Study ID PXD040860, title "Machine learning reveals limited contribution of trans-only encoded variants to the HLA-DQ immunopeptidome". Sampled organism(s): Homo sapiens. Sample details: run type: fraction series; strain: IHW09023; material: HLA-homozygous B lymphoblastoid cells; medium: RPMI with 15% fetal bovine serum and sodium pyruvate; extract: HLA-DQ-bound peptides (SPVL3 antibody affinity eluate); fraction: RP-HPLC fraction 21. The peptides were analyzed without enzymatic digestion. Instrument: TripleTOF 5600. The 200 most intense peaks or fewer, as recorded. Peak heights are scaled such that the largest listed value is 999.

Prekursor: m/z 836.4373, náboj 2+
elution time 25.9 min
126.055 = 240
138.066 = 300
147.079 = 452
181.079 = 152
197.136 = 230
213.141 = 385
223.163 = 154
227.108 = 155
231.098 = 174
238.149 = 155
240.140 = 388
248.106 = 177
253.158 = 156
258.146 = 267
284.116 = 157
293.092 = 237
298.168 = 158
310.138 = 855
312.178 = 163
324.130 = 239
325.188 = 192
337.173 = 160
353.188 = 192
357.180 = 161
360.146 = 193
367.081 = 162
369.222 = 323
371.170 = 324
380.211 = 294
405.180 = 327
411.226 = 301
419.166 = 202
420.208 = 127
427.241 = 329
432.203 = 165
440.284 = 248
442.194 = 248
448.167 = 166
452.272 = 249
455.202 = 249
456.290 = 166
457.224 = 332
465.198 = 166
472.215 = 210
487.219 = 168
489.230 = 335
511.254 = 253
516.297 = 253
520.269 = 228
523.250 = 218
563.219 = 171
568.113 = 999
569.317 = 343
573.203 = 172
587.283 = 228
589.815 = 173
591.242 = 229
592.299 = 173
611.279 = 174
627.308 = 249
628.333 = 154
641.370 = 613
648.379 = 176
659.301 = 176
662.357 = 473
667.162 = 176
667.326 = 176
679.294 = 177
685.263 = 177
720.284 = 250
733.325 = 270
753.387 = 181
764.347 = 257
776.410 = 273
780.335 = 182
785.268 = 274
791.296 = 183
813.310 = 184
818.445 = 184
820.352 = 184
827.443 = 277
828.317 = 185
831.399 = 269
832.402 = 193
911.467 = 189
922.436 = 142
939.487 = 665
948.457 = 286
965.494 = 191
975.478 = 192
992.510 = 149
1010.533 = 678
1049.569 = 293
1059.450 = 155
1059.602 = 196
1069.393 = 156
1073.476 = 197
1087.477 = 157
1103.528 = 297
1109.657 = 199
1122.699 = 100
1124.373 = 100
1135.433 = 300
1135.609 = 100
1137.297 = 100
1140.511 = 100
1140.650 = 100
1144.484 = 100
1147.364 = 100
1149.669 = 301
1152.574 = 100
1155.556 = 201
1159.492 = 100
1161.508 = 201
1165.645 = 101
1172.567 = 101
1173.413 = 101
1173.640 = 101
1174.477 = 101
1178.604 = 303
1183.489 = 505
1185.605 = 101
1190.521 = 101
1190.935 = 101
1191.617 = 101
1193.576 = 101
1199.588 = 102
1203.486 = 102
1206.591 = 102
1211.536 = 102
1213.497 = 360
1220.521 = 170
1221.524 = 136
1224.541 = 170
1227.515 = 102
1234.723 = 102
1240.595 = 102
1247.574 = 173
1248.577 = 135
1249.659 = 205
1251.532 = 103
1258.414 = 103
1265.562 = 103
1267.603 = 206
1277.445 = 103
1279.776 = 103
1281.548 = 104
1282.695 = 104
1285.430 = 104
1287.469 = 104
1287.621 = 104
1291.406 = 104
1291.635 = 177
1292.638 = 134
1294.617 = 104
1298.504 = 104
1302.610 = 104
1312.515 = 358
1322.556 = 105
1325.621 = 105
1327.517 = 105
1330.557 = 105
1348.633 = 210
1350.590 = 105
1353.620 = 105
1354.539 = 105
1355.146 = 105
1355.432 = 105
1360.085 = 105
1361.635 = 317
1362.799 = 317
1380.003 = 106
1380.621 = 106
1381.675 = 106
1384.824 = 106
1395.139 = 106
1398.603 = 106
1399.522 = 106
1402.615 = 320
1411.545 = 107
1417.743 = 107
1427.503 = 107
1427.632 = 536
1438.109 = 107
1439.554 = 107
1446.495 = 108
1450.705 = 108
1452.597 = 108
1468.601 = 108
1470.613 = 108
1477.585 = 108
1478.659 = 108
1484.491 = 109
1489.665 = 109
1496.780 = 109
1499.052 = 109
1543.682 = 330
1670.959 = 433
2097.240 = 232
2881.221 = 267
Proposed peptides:
1. VILNEPSADAPAALYQ (99%)
Chemical formula: C75H118N18O25; Precursor error: +5.1 ppm; Intensity explained: 13%; Bonds covered: 8 of 15; Organism: Homo sapiens; Measured neutral mass: 1670.860 Da; Order not fixed by the main ion series: V1-N4, P6-D9, P11-A12
What each peak is: 147.079: y1, 310.138: y2, 662.357: y6, 1103.528: y11, 440.284: b4, 939.487: b9, 1010.533: b10, 1178.604: b12, 1249.659: b13, 831.399: y8-17, 648.379: b6-18, 992.510: b10-18, 827.443: precursor-18(2+), 832.402: y8-17+i